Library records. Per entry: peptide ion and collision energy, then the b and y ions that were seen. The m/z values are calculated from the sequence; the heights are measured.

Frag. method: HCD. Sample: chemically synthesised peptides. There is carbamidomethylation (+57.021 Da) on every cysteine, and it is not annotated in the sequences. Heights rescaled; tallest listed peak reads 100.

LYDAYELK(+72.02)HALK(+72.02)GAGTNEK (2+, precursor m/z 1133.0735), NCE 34
147.113 43 y1
276.155 25 y2
277.155 25 b2
390.198 26 y3
392.182 92 b3
463.219 51 b4
491.246 20 y4
548.267 43 y5
676.326 100 y7
755.325 28 b6
876.442 57 y8
989.526 27 y9
1060.563 49 y10
1197.622 58 y11
1276.621 22 b10
1397.738 21 y12

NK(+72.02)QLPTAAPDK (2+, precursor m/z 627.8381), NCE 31
147.113 16 y1
262.140 11 y2
315.166 100 b2
350.187 4 y7(2+)
359.193 83 y3
406.729 1 y8(2+)
430.230 21 y4
443.225 49 b3
501.267 8 y5
556.309 15 b4
570.817 2 y10(2+)
602.314 10 y6
653.362 1 b5
699.367 97 y7
812.451 36 y8
825.446 2 b7
896.484 1 b8
940.510 26 y9
1140.626 1 y10

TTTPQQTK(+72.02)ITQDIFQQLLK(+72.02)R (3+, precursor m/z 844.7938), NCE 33
175.119 41 y1
203.103 6 b2
304.150 2 b3
375.235 38 y2
479.746 2 b8(2+)
488.319 40 y3
502.798 3 y7(2+)
529.262 3 b5
536.288 2 b9(2+)
586.812 1 b10(2+)
601.403 41 y4
657.320 6 b6
729.462 52 y5
758.368 6 b7
857.520 55 y6
958.484 12 b8
1004.589 100 y7
1071.568 11 b9
1115.115 2 y17(2+)
1117.673 23 y8
1172.616 3 b10
1232.700 34 y9
1360.758 13 y10
1415.701 5 b12
1461.806 20 y11
1574.890 4 y12

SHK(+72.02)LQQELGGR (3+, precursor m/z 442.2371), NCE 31
145.085 1 y3(2+)
175.119 26 y1
201.627 7 y4(2+)
225.098 24 b2
232.140 11 y2
269.653 1 b4(2+)
289.162 62 y3
333.682 10 b5(2+)
397.711 7 b6(2+)
402.246 75 y4
425.214 100 b3
462.233 5 b7(2+)
531.289 26 y5
538.298 25 b4
547.285 2 b9(2+)
659.347 26 y6
666.357 18 b5
787.406 1 y7
794.416 6 b6
923.458 2 b7

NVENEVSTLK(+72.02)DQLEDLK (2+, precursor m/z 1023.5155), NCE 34
147.113 28 y1
214.119 72 b2
260.197 28 y2
343.161 52 b3
375.224 12 y3
457.204 18 b4
504.266 20 y4
586.247 44 b5
617.350 18 y5
745.409 22 y6
772.347 14 b7
860.436 56 y7
950.463 10 b16(2+)
1060.552 60 y8
1173.636 32 y9
1274.684 30 y10
1361.716 100 y11
1460.784 35 y12

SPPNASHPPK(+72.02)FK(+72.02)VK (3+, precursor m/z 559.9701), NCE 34
147.113 25 y1
185.092 33 b2
246.181 8 y2
282.145 2 b3
443.214 1 b9(2+)
445.771 6 y6(2+)
446.297 4 y3
494.297 40 y7(2+)
562.827 4 y8(2+)
593.366 7 y4
606.343 2 y9(2+)
616.807 1 b11(2+)
641.861 6 y10(2+)
698.883 16 y11(2+)
747.409 72 y12(2+)
793.482 4 y5
795.936 1 y13(2+)
890.535 17 y6
987.587 100 y7
1124.646 5 y8
1211.678 4 y9
1282.715 2 y10
1396.758 1 y11

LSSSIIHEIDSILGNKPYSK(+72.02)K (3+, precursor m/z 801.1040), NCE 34
147.113 24 y1
201.123 27 b2
288.155 14 b3
347.229 12 y2
375.187 14 b4
434.261 16 y3
488.271 16 b5
553.814 16 y9(2+)
591.804 10 b11(2+)
597.324 8 y4
694.377 100 y5
738.414 6 b7
790.420 10 b15(2+)
822.472 12 y6
832.449 9 y14(2+)
867.457 8 b8
900.978 37 y15(2+)
936.515 8 y7
957.520 10 y16(2+)
980.541 11 b9
993.536 62 y8
1095.568 12 b10
1101.094 14 y19(2+)
1106.620 42 y9
1182.600 28 b11
1295.684 13 b12
1408.768 8 b13
1534.848 10 y13

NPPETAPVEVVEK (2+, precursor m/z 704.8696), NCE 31
147.113 100 y1
212.103 25 b2
276.155 23 y2
309.156 14 b3
375.224 29 y3
400.232 4 y7(2+)
435.750 1 y8(2+)
438.198 15 b4
474.292 16 y4
539.246 12 b5
599.322 39 y11(2+)
603.335 9 y5
647.848 89 y12(2+)
799.456 49 y7
870.493 22 y8
935.447 9 b9
971.541 56 y9
1034.515 2 b10
1100.583 16 y10
1197.636 45 y11

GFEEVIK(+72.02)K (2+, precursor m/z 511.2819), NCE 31
147.113 36 y1
205.097 91 b2
280.194 6 y4(2+)
334.140 18 b3
344.716 1 y5(2+)
347.229 100 y2
409.237 1 y6(2+)
438.229 1 b7(2+)
460.313 64 y3
463.182 11 b4
482.771 2 y7(2+)
559.381 48 y4
562.251 5 b5
675.335 1 b6
688.424 54 y5
817.467 72 y6
875.451 2 b7

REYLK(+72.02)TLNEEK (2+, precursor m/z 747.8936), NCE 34
147.113 73 y1
276.155 72 y2
286.151 8 b2
381.711 9 b5(2+)
405.198 17 y3
432.235 16 b6(2+)
449.214 16 b3
519.241 39 y4
545.798 8 b8(2+)
562.298 37 b4
610.320 33 b9(2+)
632.325 18 y5
733.373 26 y6
762.414 75 b5
863.462 69 b6
933.489 7 y7
976.546 86 b7
1090.589 81 b8
1219.632 100 b9
1338.679 5 y10
1348.674 77 b10

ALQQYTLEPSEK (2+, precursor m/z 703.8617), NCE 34
147.113 5 y1
185.128 15 b2
276.155 5 y2
313.187 12 b3
363.187 7 y3
441.246 4 b4
460.240 100 y4
589.283 15 y5
604.309 3 b5
702.367 15 y6
803.415 29 y7
818.441 1 b7
966.478 34 y8
1094.536 17 y9
1222.595 5 y10

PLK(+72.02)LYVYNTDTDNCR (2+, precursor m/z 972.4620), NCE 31
175.119 8 y1
211.144 9 b2
411.260 100 b3
524.344 35 b4
640.332 1 b10(2+)
665.267 1 y5
687.408 20 b5
748.369 1 b12(2+)
786.476 4 b6
881.342 1 y7
949.539 2 b7
1279.657 1 b10

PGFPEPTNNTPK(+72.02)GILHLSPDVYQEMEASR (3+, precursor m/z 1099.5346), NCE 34
155.081 94 b2
175.119 23 y1
302.150 63 b3
333.188 11 y3
399.203 15 b4
462.231 7 y4
528.245 50 b5
593.271 9 y5
722.314 13 y6
831.383 9 y14(2+)
850.372 10 y7
1013.436 21 y8
1112.504 36 y9
1121.562 28 y19(2+)
1172.086 7 y20(2+)
1286.129 9 y22(2+)
1324.584 100 y11
1385.179 27 y24(2+)
1409.670 8 b13
1411.616 88 y12
1522.754 9 b14
1524.700 46 y13
1661.759 21 y14
1774.843 13 y15
1944.948 8 y17

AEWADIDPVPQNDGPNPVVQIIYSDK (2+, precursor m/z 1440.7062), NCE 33
147.113 18 y1
201.087 20 b2
262.140 30 y2
349.172 38 y3
387.166 54 b3
458.203 33 b4
512.235 100 y4
573.230 60 b5
625.319 54 y5
686.314 23 b6
738.403 26 y6
801.341 19 b7
866.462 28 y7
942.479 30 y17(2+)
965.530 44 y8
997.463 21 b9
1161.651 61 y10
1372.747 21 y12
1429.769 51 y13
1544.796 14 y14
1883.950 56 y17